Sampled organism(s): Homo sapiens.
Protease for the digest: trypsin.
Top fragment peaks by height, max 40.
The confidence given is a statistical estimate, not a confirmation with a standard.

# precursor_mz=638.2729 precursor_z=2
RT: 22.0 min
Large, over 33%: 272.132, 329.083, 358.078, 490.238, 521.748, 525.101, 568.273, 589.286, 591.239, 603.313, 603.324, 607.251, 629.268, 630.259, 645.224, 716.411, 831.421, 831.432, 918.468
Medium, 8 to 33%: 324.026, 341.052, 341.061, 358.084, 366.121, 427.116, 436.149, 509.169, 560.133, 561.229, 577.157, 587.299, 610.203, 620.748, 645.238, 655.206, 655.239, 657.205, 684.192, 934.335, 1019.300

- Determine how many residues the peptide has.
  10 residues in total.

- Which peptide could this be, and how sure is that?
  Y[+79.9663]NSDLLNSNR
Reliability: almost certain

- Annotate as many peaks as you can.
  y2-NH3 = 272.132 | b2-NH3 = 341.052 | b2 = 358.078 | y4 = 490.238 | b4 = 560.133 | prec-H3PO4 2+ = 589.286 | y5 = 603.324 | prec-H2O 2+ = 629.268 | b5-H2O = 655.206 | y6 = 716.411 | y7 = 831.432 | y8 = 918.468